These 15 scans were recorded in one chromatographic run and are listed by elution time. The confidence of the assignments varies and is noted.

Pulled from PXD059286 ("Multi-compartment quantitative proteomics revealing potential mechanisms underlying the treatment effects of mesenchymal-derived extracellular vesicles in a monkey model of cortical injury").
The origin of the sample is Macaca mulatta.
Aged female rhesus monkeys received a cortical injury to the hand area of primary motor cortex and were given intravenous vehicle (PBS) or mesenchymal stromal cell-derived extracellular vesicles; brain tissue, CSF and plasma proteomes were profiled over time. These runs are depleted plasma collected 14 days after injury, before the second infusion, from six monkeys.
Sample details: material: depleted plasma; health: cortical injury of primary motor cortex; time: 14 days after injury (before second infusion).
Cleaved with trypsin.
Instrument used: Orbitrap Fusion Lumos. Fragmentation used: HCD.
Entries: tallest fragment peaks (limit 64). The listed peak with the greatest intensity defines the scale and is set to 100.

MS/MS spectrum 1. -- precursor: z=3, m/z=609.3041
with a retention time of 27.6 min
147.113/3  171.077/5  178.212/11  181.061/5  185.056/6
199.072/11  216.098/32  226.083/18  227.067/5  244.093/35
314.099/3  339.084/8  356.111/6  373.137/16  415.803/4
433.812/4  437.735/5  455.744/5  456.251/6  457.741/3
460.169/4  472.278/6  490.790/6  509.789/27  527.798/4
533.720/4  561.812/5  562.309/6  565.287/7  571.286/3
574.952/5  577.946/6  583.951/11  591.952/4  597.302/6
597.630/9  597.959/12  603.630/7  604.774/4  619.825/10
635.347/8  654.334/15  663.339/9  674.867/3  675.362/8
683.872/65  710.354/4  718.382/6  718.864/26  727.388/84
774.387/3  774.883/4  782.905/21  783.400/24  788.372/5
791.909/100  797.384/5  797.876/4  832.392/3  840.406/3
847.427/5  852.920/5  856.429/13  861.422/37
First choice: NEESPFSGRGHRPLDK, high
Bonds covered: 8 of 15; From protein: Fibrinogen beta chain (FGB, F6UZ87); Species: Macaca mulatta; Residues whose order the peaks leave open: S7-R12, P13-D15
Assigned peaks: 147.11 is y1, 216.10 is a2, 226.08 is b2-H2O, 227.07 is b2-NH3, 244.09 is b2, 356.11 is b3-NH3, 373.14 is b3, 460.17 is b4, 472.28 is y4, 561.81 is y10^2+, 562.31 is y10^2+ iso1, 571.29 is y15^3+, 603.63 is parent-NH3^3+, 635.35 is y11^2+, 674.87 is y12-H2O^2+, 675.36 is y12-NH3^2+, 683.87 is y12^2+, 718.38 is y13-H2O^2+, 727.39 is y13^2+, 782.91 is y14-H2O^2+, 783.40 is y14-NH3^2+, 791.91 is y14^2+, 840.41 is b15^2+, 847.43 is y15-H2O^2+, 856.43 is y15^2+

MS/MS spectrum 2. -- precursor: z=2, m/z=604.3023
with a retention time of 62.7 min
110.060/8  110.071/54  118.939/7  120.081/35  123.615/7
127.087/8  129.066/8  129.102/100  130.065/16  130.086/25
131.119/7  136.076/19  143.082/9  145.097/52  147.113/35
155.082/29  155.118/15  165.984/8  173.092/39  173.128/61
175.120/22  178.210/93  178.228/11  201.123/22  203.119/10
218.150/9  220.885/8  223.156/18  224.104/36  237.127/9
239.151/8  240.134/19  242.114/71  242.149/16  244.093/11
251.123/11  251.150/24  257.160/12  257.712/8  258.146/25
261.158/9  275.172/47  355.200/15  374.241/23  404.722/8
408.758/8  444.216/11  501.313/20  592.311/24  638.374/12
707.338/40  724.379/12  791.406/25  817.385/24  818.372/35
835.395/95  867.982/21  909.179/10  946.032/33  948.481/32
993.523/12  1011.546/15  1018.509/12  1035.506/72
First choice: ATSIQDW[+31.9898]VQK, fairly high
Bonds covered: 8 of 9; Residues whose order the peaks leave open: A1-T2
Assigned peaks: 129.10 is y1-H2O, 130.09 is y1-NH3, 145.10 is a2, 147.11 is y1, 155.08 is b2-H2O, 173.09 is b2, 173.13 is SI-CO internal, 201.12 is SI internal, 242.11 is b3-H2O, 242.15 is IQ internal, 244.09 is QD internal, 257.16 is y2-H2O, 258.15 is y2-NH3, 275.17 is y2, 355.20 is b4-H2O, 374.24 is y3, 592.31 is y4, 707.34 is y5, 817.39 is y6-H2O, 818.37 is y6-NH3, 835.40 is y6, 948.48 is y7, 1035.51 is y8

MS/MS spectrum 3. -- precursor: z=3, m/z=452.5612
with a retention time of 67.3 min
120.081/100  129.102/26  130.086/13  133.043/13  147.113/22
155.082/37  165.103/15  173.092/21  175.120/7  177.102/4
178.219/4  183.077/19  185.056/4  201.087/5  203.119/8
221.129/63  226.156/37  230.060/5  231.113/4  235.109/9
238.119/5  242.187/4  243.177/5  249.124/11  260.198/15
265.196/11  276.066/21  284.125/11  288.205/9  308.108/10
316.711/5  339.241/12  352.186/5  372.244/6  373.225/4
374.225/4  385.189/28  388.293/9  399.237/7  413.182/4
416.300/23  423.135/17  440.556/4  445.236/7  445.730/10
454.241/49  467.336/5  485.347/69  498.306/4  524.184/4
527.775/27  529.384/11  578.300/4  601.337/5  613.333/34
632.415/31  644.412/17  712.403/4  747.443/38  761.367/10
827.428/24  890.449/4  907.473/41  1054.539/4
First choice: EATFC[+57.0215]DFPKIK, high
Bonds covered: 9 of 10; Residues whose order the peaks leave open: E1-A2
Assigned peaks: 120.08 is immonium F, 129.10 is y1-H2O, 130.09 is y1-NH3, 133.04 is immonium C(cam), 147.11 is y1, 173.09 is a2, 183.08 is b2-H2O, 201.09 is b2, 221.13 is TF-CO internal, 226.16 is PK internal, 231.11 is TF-H2O internal, 242.19 is y2-H2O, 243.18 is y4^2+, 249.12 is TF internal, 260.20 is y2, 276.07 is C[+57.0215]D internal, 284.13 is b3-H2O, 308.11 is FC[+57.0215] internal, 316.71 is y5^2+, 339.24 is PKI internal, 352.19 is y8^3+, 373.23 is FPK internal, 374.23 is y6^2+, 388.29 is y3, 423.14 is FC[+57.0215]D internal, 445.24 is y7-H2O^2+, 445.73 is y7-NH3^2+, 454.24 is y7^2+, 467.34 is y4-H2O, 485.35 is y4, 524.18 is TFC[+57.0215]D internal, 527.78 is y8^2+, 578.30 is y9^2+, 632.42 is y5, 747.44 is y6, 890.45 is y7-NH3, 907.47 is y7, 1054.54 is y8

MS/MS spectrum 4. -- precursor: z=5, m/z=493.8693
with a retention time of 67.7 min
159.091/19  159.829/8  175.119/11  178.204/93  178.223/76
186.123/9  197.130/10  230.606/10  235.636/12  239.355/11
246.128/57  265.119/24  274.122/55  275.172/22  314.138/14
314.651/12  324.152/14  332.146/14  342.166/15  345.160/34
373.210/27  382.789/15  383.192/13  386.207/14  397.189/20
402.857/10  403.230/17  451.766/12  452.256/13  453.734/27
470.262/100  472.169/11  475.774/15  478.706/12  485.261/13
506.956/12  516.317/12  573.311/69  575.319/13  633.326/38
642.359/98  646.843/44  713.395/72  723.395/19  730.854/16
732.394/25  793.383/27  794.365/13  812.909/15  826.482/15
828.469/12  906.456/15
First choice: HGHQSVFLIKGDKVWVYPPEK with an M+1 precursor, high
Bonds covered: 11 of 20; Residues whose order the peaks leave open: H1-H3, V6-F7, K10-D12, K13-W15, P19-K21
Assigned peaks: 159.09 is immonium W, 230.61 is b4^2+, 235.64 is y4^2+, 265.12 is b5-H2O^2+, 274.12 is b5^2+, 314.14 is b3-H2O, 314.65 is b6-H2O^2+, 332.15 is b3, 373.21 is y3, 397.19 is b7^2+, 452.26 is y4-H2O, 453.73 is b8^2+, 470.26 is y4, 573.31 is y9^2+, 633.33 is y5, 723.40 is y12^2+, 732.39 is y6, 793.38 is b7, 906.46 is b8

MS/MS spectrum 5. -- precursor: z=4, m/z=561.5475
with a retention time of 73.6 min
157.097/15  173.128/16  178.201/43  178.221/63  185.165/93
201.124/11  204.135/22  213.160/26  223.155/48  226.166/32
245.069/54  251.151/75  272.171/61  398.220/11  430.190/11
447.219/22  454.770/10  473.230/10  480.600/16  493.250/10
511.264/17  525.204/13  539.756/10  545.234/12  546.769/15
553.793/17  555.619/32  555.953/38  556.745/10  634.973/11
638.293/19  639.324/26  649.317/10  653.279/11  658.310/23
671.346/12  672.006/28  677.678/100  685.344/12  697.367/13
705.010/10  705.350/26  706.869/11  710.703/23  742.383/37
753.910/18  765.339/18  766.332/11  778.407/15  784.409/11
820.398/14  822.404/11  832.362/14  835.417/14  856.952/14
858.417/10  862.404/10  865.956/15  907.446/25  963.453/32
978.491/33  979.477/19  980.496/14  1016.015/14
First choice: LVN[+0.9840]GQSHISLSKAEFQDALGK, fairly high
Bonds covered: 11 of 20; Residues whose order the peaks leave open: G4-Q5, S6-H7, S9-S11, F15-L19, G20-K21
Assigned peaks: 185.17 is a2, 204.14 is y2, 213.16 is b2, 553.79 is y10^2+, 639.32 is y18^3+, 677.68 is y19^3+, 697.37 is y13^2+, 710.70 is y20^3+, 753.91 is y14^2+, 778.41 is y7, 856.95 is y16-H2O^2+, 865.96 is y16^2+, 907.45 is y8, 978.49 is y9, 1016.02 is y19^2+

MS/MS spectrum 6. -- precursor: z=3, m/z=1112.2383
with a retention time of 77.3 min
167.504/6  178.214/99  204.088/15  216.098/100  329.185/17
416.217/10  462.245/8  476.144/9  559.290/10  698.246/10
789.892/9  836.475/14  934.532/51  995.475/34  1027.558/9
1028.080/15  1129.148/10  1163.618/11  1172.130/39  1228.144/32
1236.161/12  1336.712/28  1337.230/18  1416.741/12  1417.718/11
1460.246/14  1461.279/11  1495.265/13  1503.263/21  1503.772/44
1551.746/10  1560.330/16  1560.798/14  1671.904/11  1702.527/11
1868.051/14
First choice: SQISSC[+57.0215]SLQSSDSVPVGLC[+57.0215]KGSLIRKPWEK with an M+1 precursor, fairly high
Bonds covered: 8 of 29; Residues whose order the peaks leave open: S1-Q2, S5-L8, S10-V14, P15-V16, G17-K26, P27-K30
Assigned peaks: 216.10 is b2, 329.19 is b3, 416.22 is b4, 559.29 is y4, 836.48 is y14^2+, 934.53 is y16^2+, 1163.62 is y21-NH3^2+, 1172.13 is y21^2+, 1236.16 is y22^2+, 1503.26 is y27^2+, 1503.77 is y27^2+ iso1, 1868.05 is y16

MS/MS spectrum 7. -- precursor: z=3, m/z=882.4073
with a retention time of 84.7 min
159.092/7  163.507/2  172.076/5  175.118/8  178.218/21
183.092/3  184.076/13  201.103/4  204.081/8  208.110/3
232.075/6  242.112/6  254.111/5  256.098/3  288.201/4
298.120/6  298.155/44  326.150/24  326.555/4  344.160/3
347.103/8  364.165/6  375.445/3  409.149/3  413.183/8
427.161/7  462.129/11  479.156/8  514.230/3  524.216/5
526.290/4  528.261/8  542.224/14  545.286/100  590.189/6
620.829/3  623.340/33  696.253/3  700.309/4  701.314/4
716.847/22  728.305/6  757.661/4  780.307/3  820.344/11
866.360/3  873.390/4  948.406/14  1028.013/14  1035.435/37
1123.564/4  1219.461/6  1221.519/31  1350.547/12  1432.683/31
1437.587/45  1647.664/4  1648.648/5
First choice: C[+57.0215]ADDQPPSILDPPDQVQFEKC[+57.0215]GK with an M+1 precursor, fairly high
Bonds covered: 7 of 22; Residues whose order the peaks leave open: C1-A2, P6-D11, P12-D14, Q15-K20, C21-K23
Assigned peaks: 204.08 is a2, 232.08 is b2, 347.10 is b3, 364.17 is y3, 462.13 is b4, 590.19 is b5, 716.85 is y12^2+, 1028.01 is y18^2+, 1123.56 is y9, 1432.68 is y12

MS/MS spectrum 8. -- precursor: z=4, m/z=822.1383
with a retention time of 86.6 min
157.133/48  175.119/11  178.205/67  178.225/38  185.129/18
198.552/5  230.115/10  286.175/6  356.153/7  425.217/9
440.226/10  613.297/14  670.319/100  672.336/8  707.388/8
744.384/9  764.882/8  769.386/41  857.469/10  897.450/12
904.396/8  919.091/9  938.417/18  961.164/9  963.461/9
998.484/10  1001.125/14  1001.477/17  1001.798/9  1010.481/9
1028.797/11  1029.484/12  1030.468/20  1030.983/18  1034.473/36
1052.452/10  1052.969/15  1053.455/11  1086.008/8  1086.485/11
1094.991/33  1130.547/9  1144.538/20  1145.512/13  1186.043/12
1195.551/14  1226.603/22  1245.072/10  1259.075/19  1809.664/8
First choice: ALTDMQQMRMELERPGGN[+0.9840]EVTQVGSTSYR, low; else ALTDMQ[+0.9840]QMRMELERPGGNEVTQVGSTSYR, very low; else ALTDMQQ[+0.9840]MRMELERPGGNEVTQVGSTSYR, very low
Assigned peaks for the first candidate: 157.13 is a2, 175.12 is y1, 185.13 is b2, 230.12 is TQ internal, 286.18 is b3, 425.22 is y3, 440.23 is y8-H2O^2+, 613.30 is y5, 670.32 is y6, 769.39 is y7, 897.45 is y8, 998.48 is y9, 1030.47 is b18^2+, 1034.47 is y27^3+, 1086.01 is b19-H2O^2+, 1086.49 is b19-NH3^2+, 1094.99 is b19^2+, 1144.54 is b20^2+, 1186.04 is b21-H2O^2+, 1226.60 is y11, 1259.08 is b22^2+

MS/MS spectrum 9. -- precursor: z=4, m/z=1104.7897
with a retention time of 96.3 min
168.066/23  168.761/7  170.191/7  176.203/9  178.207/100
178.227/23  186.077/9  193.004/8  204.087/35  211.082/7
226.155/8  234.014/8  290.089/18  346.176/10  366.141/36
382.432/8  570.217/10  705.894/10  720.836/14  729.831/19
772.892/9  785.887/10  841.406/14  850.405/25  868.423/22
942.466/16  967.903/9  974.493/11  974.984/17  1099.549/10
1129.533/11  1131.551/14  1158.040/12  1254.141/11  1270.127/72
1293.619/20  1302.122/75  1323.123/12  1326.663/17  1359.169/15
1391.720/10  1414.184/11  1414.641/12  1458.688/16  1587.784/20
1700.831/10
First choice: TPFITHPGYDTGNGIQLPGTSGQQPTVGQQM[+15.9949]IFEEHGFRR with an M+1 precursor, low; else TPFITHPGYDTGNGIQLP[+15.9949]GTSGQQPTVGQQMIFEEHGFRR with an M+1 precursor, very low
Assigned peaks for the first candidate: 346.18 is b3, 720.84 is b14-H2O^2+, 729.83 is b14^2+, 841.41 is b16-H2O^2+, 850.41 is b16^2+, 868.42 is y23^3+, 974.49 is y16^2+, 974.98 is b19-H2O^2+, 1129.53 is b10, 1270.13 is y23-CH4SO^2+, 1293.62 is y23-NH3^2+, 1302.12 is y23^2+, 1414.18 is y25-NH3^2+, 1458.69 is b14

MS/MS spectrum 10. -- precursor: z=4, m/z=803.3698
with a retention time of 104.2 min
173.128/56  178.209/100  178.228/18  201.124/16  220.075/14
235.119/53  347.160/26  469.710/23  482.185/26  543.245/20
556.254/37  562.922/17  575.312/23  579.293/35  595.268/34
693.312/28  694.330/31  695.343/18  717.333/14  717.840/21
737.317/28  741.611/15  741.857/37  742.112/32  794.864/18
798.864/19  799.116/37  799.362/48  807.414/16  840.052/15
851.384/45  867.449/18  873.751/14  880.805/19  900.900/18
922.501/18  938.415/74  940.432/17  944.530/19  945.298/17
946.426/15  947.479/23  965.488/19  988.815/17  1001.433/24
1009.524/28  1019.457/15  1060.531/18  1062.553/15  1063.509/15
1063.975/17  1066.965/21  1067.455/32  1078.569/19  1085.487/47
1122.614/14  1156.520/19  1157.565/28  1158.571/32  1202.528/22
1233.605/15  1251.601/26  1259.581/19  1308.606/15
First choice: C[+57.0215]SPHLVLSALMSDNHGATYAFSGTHYW[+31.9898]R, fairly high
Bonds covered: 13 of 27; Residues whose order the peaks leave open: C1-H4, S8-A9, S12-Y19, G23-T24, Y26-R28
Assigned peaks: 173.13 is LS-CO internal, 201.12 is LS internal, 220.08 is a2, 235.12 is PH internal, 347.16 is y4^2+, 469.71 is y7^2+, 482.19 is b4, 543.25 is y8^2+, 556.25 is y3, 595.27 is b5, 693.31 is y4, 694.33 is b6, 798.86 is parent-H2O^4+, 799.12 is parent-NH3^4+, 799.36 is parent-NH3^4+ iso1, 807.41 is b7, 840.05 is b24^3+, 851.38 is y6, 938.42 is y7, 947.48 is b9-H2O, 965.49 is b9, 1001.43 is y17^2+, 1019.46 is b19-NH3^2+, 1063.51 is b20^2+, 1066.97 is y18^2+, 1078.57 is b10, 1085.49 is y8, 1156.52 is y9, 1202.53 is y21^2+, 1259.58 is b24^2+, 1308.61 is y23^2+

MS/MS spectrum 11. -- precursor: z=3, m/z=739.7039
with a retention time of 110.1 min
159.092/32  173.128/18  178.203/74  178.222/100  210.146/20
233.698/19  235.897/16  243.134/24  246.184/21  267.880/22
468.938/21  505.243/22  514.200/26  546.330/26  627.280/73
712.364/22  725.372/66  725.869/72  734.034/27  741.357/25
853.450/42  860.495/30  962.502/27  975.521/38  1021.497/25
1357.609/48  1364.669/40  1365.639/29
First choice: M[+15.9949]GPT[-18.0106]ELLIEMEDWKGDKVK, very low; else M[+15.9949]GPTE[-18.0106]LLIEMEDWKGDKVK, very low
Assigned peaks for the first candidate: 159.09 is immonium W, 243.13 is EL internal, 246.18 is y2, 514.20 is b5, 546.33 is y5, 627.28 is b6, 734.03 is parent-NH3^3+, 853.45 is b8, 860.50 is y7, 975.52 is y8, 1357.61 is b12, 1364.67 is y11

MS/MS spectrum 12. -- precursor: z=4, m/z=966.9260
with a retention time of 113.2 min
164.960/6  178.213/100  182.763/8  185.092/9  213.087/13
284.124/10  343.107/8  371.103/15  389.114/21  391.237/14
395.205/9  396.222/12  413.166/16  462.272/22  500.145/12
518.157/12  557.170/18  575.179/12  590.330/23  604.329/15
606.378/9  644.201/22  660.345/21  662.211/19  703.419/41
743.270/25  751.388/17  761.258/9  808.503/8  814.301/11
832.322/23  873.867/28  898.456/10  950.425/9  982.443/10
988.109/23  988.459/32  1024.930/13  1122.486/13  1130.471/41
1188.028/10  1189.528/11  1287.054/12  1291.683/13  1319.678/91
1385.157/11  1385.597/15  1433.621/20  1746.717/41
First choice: C[+39.9949]SGTEGSVAAPPPVAQLPDAETPSEEDC[+57.0215]MFGNGKGYR, very low
Assigned peaks: 185.09 is PS internal, 213.09 is PD internal, 284.12 is PDA internal, 371.10 is b4-H2O, 389.11 is b4, 391.24 is PPPV internal, 395.21 is y3, 413.17 is PDAE internal, 462.27 is PPPVA internal, 500.15 is b5-H2O, 518.16 is b5, 557.17 is b6-H2O, 575.18 is b6, 590.33 is PPPVAQ internal, 644.20 is b7-H2O, 662.21 is b7, 743.27 is b8-H2O, 751.39 is y7, 814.30 is b9-H2O, 832.32 is b9, 873.87 is y15^2+, 898.46 is y8, 1130.47 is y20^2+, 1189.53 is y10, 1746.72 is y15

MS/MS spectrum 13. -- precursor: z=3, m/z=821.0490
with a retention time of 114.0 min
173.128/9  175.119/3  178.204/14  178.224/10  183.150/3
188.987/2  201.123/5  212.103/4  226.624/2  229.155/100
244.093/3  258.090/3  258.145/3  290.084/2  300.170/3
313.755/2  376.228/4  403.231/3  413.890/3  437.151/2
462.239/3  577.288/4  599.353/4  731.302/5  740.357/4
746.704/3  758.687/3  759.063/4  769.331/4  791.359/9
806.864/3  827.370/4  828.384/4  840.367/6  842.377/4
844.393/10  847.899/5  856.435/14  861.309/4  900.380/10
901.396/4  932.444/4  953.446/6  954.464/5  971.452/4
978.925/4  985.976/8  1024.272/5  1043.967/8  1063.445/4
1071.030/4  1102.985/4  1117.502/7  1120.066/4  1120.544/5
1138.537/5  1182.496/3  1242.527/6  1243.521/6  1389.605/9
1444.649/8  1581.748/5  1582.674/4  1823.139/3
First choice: NGKW[+15.9949]NDIPC[+57.0215]SSSHLALC[+57.0215]EFPI, very low
Assigned peaks: 229.16 is y2, 300.17 is b3, 376.23 is y3, 437.15 is C[+57.0215]EF internal, 731.30 is b6, 806.86 is b14^2+, 827.37 is b7-NH3, 842.38 is b15^2+, 844.39 is b7, 971.45 is y17-H2O^2+, 978.93 is b17^2+

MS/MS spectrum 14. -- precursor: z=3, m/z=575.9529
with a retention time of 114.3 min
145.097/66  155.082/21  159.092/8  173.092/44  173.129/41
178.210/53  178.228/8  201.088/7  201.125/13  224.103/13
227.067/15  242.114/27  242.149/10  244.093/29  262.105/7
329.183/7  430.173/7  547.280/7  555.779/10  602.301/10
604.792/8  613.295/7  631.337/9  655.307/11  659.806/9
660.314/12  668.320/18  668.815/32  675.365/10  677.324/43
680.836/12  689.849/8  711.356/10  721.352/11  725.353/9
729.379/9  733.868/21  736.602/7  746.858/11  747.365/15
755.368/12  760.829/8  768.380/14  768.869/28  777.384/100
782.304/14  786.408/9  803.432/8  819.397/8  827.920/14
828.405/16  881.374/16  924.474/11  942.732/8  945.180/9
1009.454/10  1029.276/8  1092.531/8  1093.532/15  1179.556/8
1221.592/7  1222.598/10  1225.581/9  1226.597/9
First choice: not identified

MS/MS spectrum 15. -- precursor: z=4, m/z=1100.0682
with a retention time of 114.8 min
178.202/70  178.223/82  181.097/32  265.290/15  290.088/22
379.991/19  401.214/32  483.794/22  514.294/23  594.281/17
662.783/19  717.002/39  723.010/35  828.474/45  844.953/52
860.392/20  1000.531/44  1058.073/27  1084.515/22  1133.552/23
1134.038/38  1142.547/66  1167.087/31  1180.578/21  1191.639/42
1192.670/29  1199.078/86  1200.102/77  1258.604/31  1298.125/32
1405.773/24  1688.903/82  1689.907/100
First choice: NM[+15.9949]ATRPYSIHAHGVQTESSTVIPTLPGETLTYVWKIPER with an M+1 precursor, medium; else NMATRP[+15.9949]YSIHAHGVQTESSTVIPTLPGETLTYVWKIPER with an M+1 precursor, very low
Assigned peaks for the first candidate: 401.21 is y3, 514.29 is y4, 594.28 is b10^2+, 828.47 is y6, 844.95 is y14^2+, 1000.53 is y17^2+, 1084.52 is b20-NH3^2+, 1133.55 is b21-H2O^2+, 1134.04 is b21-NH3^2+, 1142.55 is b21^2+, 1191.64 is y9, 1199.08 is b22^2+, 1258.60 is b11, 1298.13 is b24^2+, 1405.77 is y11, 1688.90 is y14, 1689.91 is y14 iso1